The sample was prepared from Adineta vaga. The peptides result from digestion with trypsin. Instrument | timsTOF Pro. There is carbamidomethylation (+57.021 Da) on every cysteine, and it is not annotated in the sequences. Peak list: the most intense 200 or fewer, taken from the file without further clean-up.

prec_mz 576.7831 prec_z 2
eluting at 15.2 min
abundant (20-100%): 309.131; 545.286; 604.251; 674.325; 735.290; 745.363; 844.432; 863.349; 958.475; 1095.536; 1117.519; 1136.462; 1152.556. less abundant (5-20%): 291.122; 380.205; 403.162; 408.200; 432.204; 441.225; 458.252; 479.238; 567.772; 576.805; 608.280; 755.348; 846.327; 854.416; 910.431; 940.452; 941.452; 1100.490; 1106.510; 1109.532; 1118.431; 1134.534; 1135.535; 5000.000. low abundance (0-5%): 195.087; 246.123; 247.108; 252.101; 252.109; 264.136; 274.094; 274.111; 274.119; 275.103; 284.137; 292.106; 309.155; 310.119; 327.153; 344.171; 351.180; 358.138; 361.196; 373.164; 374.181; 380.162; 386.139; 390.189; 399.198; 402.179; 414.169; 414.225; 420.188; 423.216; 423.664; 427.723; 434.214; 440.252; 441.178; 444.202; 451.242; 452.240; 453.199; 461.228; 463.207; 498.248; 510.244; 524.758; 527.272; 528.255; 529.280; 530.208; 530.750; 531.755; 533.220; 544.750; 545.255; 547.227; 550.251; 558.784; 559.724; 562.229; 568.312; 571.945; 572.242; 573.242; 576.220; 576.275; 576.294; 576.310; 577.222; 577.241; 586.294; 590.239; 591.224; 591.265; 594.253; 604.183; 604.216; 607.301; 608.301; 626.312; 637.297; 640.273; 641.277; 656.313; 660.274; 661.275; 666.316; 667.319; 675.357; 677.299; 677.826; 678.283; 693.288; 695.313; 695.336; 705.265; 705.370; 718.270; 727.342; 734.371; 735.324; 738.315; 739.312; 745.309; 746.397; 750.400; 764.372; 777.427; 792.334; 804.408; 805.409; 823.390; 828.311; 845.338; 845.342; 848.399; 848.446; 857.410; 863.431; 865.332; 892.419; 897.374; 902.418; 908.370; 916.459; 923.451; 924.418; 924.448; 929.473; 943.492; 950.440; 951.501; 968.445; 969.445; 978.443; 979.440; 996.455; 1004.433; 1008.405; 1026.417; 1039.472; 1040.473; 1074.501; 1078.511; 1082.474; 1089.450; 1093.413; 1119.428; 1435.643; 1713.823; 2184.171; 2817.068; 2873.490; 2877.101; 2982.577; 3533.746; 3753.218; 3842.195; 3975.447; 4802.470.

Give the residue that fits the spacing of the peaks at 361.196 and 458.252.
The match is proline (P): gap 97.056, residue mass 97.053.

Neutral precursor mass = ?
(m/z − 1.00728) × 2 = 1151.552 Da.

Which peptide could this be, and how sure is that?
GHNVAESPWR - near certain, 99%

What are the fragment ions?
b2 195.087
int. HN 252.109
b3-H2O 291.122
b3-NH3 292.106
b3 309.131
y2-NH3 344.171
int. HNV 351.180
y2 361.196
a4 380.205
b4-H2O 390.189
b4 408.200
y3-NH3 441.225
a5 451.242
y3 458.252
b5-H2O 461.228
b5 479.238
y4-H2O 527.272
y4-NH3 528.255
y4 545.286
parent-H2O²⁺ 567.772
b6 608.280
y5-H2O 656.313
a7 667.319
y5 674.325
b7-H2O 677.299
b7-NH3 678.283
b7 695.313
y6 745.363
y7 844.432
y8 958.475
b9 978.443
b9+i 979.440
y9-NH3 1078.511
y9 1095.536
parent 1152.556
Another precursor seems to contribute: QYQMGDCPR (2+), giving b3 420.188, y3 432.204, y4 547.227, y5 604.251, y6 735.290, y7 863.349, y8 1026.417